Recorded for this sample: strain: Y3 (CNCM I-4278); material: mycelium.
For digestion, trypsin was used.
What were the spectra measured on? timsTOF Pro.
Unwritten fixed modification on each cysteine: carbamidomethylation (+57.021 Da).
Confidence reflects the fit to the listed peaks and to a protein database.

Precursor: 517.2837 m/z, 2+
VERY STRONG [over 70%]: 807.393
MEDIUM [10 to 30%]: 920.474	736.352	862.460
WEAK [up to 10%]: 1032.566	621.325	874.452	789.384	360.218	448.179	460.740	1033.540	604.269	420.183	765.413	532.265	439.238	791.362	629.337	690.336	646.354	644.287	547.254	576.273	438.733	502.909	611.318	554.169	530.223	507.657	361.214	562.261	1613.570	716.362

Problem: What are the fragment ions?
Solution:
- 360.22: y4
- 621.33: y6
- 736.35: y7
- 807.39: y8
- 920.47: y9
- 460.74: y9(2+)
- 789.38: y8-H2O
- 448.18: ADNF internal

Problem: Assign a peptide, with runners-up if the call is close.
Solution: LIADNFVGGK
Probability correct: 0.99